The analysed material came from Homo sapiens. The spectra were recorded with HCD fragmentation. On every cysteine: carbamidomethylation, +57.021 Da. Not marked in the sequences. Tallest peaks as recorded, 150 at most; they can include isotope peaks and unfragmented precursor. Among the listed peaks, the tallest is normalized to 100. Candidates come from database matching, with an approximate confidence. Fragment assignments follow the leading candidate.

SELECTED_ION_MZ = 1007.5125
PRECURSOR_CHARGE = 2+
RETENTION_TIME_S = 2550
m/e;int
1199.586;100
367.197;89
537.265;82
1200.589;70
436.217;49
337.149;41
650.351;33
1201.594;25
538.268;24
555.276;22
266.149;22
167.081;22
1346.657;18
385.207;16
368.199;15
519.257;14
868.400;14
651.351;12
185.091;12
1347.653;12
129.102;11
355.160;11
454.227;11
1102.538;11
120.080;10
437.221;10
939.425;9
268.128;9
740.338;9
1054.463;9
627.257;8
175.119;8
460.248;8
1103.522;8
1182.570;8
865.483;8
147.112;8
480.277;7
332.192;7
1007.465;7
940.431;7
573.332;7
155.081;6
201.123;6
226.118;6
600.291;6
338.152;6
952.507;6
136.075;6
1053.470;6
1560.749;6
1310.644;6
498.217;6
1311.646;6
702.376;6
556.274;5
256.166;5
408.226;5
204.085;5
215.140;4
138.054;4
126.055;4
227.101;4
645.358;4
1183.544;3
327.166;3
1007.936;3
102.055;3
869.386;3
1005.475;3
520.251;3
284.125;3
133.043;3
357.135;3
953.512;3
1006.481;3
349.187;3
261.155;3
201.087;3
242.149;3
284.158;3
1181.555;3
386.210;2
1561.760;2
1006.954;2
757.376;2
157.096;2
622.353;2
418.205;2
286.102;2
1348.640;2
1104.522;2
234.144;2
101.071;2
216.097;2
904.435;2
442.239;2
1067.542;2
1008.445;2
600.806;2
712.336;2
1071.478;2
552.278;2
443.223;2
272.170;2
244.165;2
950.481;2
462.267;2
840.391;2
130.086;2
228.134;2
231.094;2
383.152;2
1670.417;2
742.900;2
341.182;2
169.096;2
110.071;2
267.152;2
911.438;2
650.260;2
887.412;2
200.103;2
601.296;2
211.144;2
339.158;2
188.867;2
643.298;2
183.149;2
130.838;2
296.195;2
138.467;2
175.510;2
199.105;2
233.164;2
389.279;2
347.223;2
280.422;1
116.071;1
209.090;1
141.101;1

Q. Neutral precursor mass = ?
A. 2013.010 Da = 2 × (m/z − 1.00728).

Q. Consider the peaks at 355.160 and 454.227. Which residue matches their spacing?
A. A gap of 99.067 fits valine (V), residue mass 99.068.

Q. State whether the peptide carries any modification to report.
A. Yes, record acetylation on the N-terminus.

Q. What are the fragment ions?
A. 101.071 (imm(Q)) | 102.055 (imm(E)) | 120.080 (imm(F)) | 129.102 (y1-H2O) | 130.086 (y1-NH3) | 147.112 (y1) | 157.096 (internal PS-CO) | 167.081 (internal PS-H2O) | 185.091 (internal PS) | 199.105 (internal PT) | 200.103 (internal QA) | 201.123 (internal TV) | 215.140 (internal TL) | 226.118 (a2) | 242.149 (internal LQ) | 261.155 (y2) | 327.166 (a3) | 332.192 (y3) | 337.149 (b3-H2O) | 338.152 (b3-H2O M+1) | 339.158 (b3-H2O M+2) | 355.160 (b3) | 436.217 (b4-H2O) | 437.221 (b4-H2O M+1) | 442.239 (y4-H2O) | 443.223 (y4-NH3) | 454.227 (b4) | 460.248 (y4) | 498.217 (internal PPSSE) | 537.265 (b5-H2O) | 538.268 (b5-H2O M+1) | 555.276 (b5) | 556.274 (b5 M+1) | 573.332 (y5) | 600.291 (y11^2+) | 627.257 (internal PPSSEE) | 650.351 (b6-H2O) | 651.351 (b6-H2O M+1) | 702.376 (y6) | 1005.475 (y9) | 1006.481 (y9 M+1) | 1102.538 (y10) | 1182.570 (y11-NH3) | 1199.586 (y11) | 1200.589 (y11 M+1) | 1201.594 (y11 M+2) | 1346.657 (y12) | 1347.653 (y12 M+1)

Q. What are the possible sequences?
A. (ac)-NPTVTLFPPSSEELQANK (high)

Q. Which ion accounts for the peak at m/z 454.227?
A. Ion b4 is the peak at m/z 454.227: the first 4 residues (NPTV), charge 1+.

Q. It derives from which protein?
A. Immunoglobulin lambda-1 light chain (P0DOX8), residues 116 to 133; number of other genes with the same peptide: 2.

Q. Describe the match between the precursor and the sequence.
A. Calc. m/z 1007.5100, error +2.5 ppm.

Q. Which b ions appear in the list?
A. b3, b4 and b5.